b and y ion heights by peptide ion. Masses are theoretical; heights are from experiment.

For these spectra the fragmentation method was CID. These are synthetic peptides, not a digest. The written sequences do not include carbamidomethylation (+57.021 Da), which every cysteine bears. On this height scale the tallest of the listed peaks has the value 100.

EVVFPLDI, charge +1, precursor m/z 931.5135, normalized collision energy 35
> mass_to_charge:328.187, h:2, id:b3
> mass_to_charge:457.266, h:100, id:y4
> mass_to_charge:475.255, h:5, id:b4
> mass_to_charge:572.308, h:7, id:b5
> mass_to_charge:604.334, h:49, id:y5
> mass_to_charge:685.392, h:15, id:b6
> mass_to_charge:703.403, h:11, id:y6
> mass_to_charge:800.419, h:22, id:b7

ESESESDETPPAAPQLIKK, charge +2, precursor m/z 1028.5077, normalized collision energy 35
> mass_to_charge:388.292, h:1, id:y3
> mass_to_charge:433.157, h:1, id:b4
> mass_to_charge:501.376, h:2, id:y4
> mass_to_charge:531.837, h:4, id:y10²⁺
> mass_to_charge:562.199, h:2, id:b5
> mass_to_charge:646.882, h:2, id:y12²⁺
> mass_to_charge:649.231, h:2, id:b6
> mass_to_charge:726.487, h:32, id:y6
> mass_to_charge:747.912, h:5, id:y14²⁺
> mass_to_charge:764.258, h:5, id:b7
> mass_to_charge:797.524, h:13, id:y7
> mass_to_charge:812.433, h:2, id:y15²⁺
> mass_to_charge:855.949, h:13, id:y16²⁺
> mass_to_charge:868.561, h:3, id:y8
> mass_to_charge:893.301, h:4, id:b8
> mass_to_charge:920.470, h:4, id:y17²⁺
> mass_to_charge:955.455, h:2, id:b18²⁺
> mass_to_charge:963.986, h:10, id:y18²⁺
> mass_to_charge:965.614, h:12, id:y9
> mass_to_charge:994.348, h:12, id:b9
> mass_to_charge:1062.667, h:100, id:y10
> mass_to_charge:1163.715, h:17, id:y11
> mass_to_charge:1259.491, h:3, id:b12
> mass_to_charge:1292.757, h:13, id:y12
> mass_to_charge:1330.528, h:10, id:b13
> mass_to_charge:1407.784, h:4, id:y13
> mass_to_charge:1494.816, h:5, id:y14
> mass_to_charge:1781.808, h:2, id:b17

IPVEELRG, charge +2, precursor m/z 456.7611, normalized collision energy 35
> mass_to_charge:211.144, h:4, id:b2
> mass_to_charge:310.213, h:2, id:b3
> mass_to_charge:345.224, h:6, id:y3
> mass_to_charge:351.693, h:3, id:y6²⁺
> mass_to_charge:400.219, h:100, id:y7²⁺
> mass_to_charge:419.245, h:3, id:b7²⁺
> mass_to_charge:439.255, h:6, id:b4
> mass_to_charge:474.267, h:5, id:y4
> mass_to_charge:568.298, h:3, id:b5
> mass_to_charge:603.310, h:12, id:y5
> mass_to_charge:702.378, h:18, id:y6
> mass_to_charge:799.431, h:9, id:y7

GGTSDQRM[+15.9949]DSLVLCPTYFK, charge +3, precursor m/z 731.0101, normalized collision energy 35
> mass_to_charge:294.181, h:4, id:y2
> mass_to_charge:408.191, h:6, id:y6²⁺
> mass_to_charge:457.245, h:3, id:y3
> mass_to_charge:464.733, h:15, id:y7²⁺
> mass_to_charge:482.693, h:2, id:b9²⁺
> mass_to_charge:514.268, h:8, id:y8²⁺
> mass_to_charge:526.209, h:6, id:b10²⁺
> mass_to_charge:546.215, h:2, id:b6
> mass_to_charge:558.292, h:2, id:y4
> mass_to_charge:570.810, h:5, id:y9²⁺
> mass_to_charge:582.751, h:35, id:b11²⁺
> mass_to_charge:614.326, h:17, id:y10²⁺
> mass_to_charge:632.285, h:77, id:b12²⁺
> mass_to_charge:655.345, h:49, id:y5
> mass_to_charge:671.839, h:4, id:y11²⁺
> mass_to_charge:688.827, h:81, id:b13²⁺
> mass_to_charge:702.317, h:4, id:b7
> mass_to_charge:768.843, h:34, id:b14²⁺
> mass_to_charge:815.376, h:100, id:y6
> mass_to_charge:817.369, h:10, id:b15²⁺
> mass_to_charge:823.407, h:3, id:y13²⁺
> mass_to_charge:849.352, h:2, id:b8
> mass_to_charge:867.893, h:5, id:b16²⁺
> mass_to_charge:887.437, h:7, id:y14²⁺
> mass_to_charge:928.460, h:90, id:y7
> mass_to_charge:944.950, h:3, id:y15²⁺
> mass_to_charge:949.425, h:11, id:b17²⁺
> mass_to_charge:964.379, h:4, id:b9
> mass_to_charge:988.466, h:7, id:y16²⁺
> mass_to_charge:1022.959, h:17, id:b18²⁺
> mass_to_charge:1027.528, h:36, id:y8
> mass_to_charge:1051.411, h:3, id:b10
> mass_to_charge:1140.612, h:5, id:y9
> mass_to_charge:1164.495, h:10, id:b11
> mass_to_charge:1227.644, h:2, id:y10
> mass_to_charge:1263.563, h:7, id:b12
> mass_to_charge:1376.647, h:2, id:b13

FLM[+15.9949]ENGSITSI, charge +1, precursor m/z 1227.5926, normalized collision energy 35
> mass_to_charge:408.195, h:8, id:b3
> mass_to_charge:537.238, h:15, id:b4
> mass_to_charge:577.319, h:2, id:y6
> mass_to_charge:651.281, h:30, id:b5
> mass_to_charge:691.362, h:48, id:y7
> mass_to_charge:708.302, h:27, id:b6
> mass_to_charge:795.334, h:30, id:b7
> mass_to_charge:820.405, h:20, id:y8
> mass_to_charge:908.418, h:100, id:b8
> mass_to_charge:967.440, h:32, id:y9
> mass_to_charge:1009.466, h:73, id:b9
> mass_to_charge:1080.524, h:5, id:y10
> mass_to_charge:1096.498, h:70, id:b10

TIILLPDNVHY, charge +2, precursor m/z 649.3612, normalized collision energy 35
> mass_to_charge:215.139, h:6, id:b2
> mass_to_charge:328.223, h:12, id:b3
> mass_to_charge:429.211, h:2, id:y7²⁺
> mass_to_charge:441.307, h:23, id:b4
> mass_to_charge:532.251, h:1, id:y4
> mass_to_charge:542.295, h:18, id:y9²⁺
> mass_to_charge:554.391, h:33, id:b5
> mass_to_charge:558.824, h:3, id:b10²⁺
> mass_to_charge:744.331, h:100, id:y6
> mass_to_charge:857.415, h:26, id:y7
> mass_to_charge:970.499, h:15, id:y8
> mass_to_charge:1083.583, h:11, id:y9

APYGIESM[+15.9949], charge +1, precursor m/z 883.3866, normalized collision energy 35
> mass_to_charge:253.085, h:2, id:y2
> mass_to_charge:332.160, h:4, id:b3
> mass_to_charge:382.128, h:6, id:y3
> mass_to_charge:389.182, h:10, id:b4
> mass_to_charge:495.212, h:7, id:y4
> mass_to_charge:502.266, h:54, id:b5
> mass_to_charge:552.233, h:20, id:y5
> mass_to_charge:631.309, h:100, id:b6
> mass_to_charge:715.297, h:28, id:y6
> mass_to_charge:718.341, h:45, id:b7
> mass_to_charge:812.349, h:25, id:y7

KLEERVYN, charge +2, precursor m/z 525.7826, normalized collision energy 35
> mass_to_charge:242.186, h:14, id:b2
> mass_to_charge:371.229, h:14, id:b3
> mass_to_charge:378.224, h:5, id:b6²⁺
> mass_to_charge:395.193, h:5, id:y3
> mass_to_charge:459.756, h:67, id:b7²⁺
> mass_to_charge:500.271, h:10, id:b4
> mass_to_charge:551.294, h:14, id:y4
> mass_to_charge:680.336, h:38, id:y5
> mass_to_charge:755.441, h:10, id:b6
> mass_to_charge:809.379, h:86, id:y6
> mass_to_charge:918.504, h:5, id:b7
> mass_to_charge:922.463, h:100, id:y7

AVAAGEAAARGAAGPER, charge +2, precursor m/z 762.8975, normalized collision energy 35
> mass_to_charge:242.150, h:7, id:b3
> mass_to_charge:313.187, h:3, id:b4
> mass_to_charge:370.208, h:3, id:b5
> mass_to_charge:401.214, h:6, id:y3
> mass_to_charge:407.220, h:4, id:y8²⁺
> mass_to_charge:442.738, h:5, id:y9²⁺
> mass_to_charge:458.236, h:24, id:y4
> mass_to_charge:478.257, h:3, id:y10²⁺
> mass_to_charge:498.765, h:2, id:b12²⁺
> mass_to_charge:499.251, h:5, id:b6
> mass_to_charge:513.776, h:100, id:y11²⁺
> mass_to_charge:529.273, h:22, id:y5
> mass_to_charge:534.283, h:1, id:b13²⁺
> mass_to_charge:570.288, h:8, id:b7
> mass_to_charge:578.297, h:5, id:y12²⁺
> mass_to_charge:600.310, h:11, id:y6
> mass_to_charge:606.808, h:10, id:y13²⁺
> mass_to_charge:611.320, h:3, id:b15²⁺
> mass_to_charge:641.325, h:8, id:b8
> mass_to_charge:642.326, h:11, id:y14²⁺
> mass_to_charge:657.331, h:82, id:y7
> mass_to_charge:677.845, h:22, id:y15²⁺
> mass_to_charge:712.362, h:5, id:b9
> mass_to_charge:727.379, h:5, id:y16²⁺
> mass_to_charge:813.433, h:2, id:y8
> mass_to_charge:868.464, h:40, id:b10
> mass_to_charge:884.470, h:3, id:y9
> mass_to_charge:925.485, h:5, id:b11
> mass_to_charge:955.507, h:1, id:y10
> mass_to_charge:996.522, h:26, id:b12
> mass_to_charge:1026.544, h:3, id:y11
> mass_to_charge:1067.559, h:35, id:b13
> mass_to_charge:1124.581, h:30, id:b14
> mass_to_charge:1212.608, h:2, id:y13
> mass_to_charge:1221.633, h:4, id:b15
> mass_to_charge:1350.676, h:82, id:b16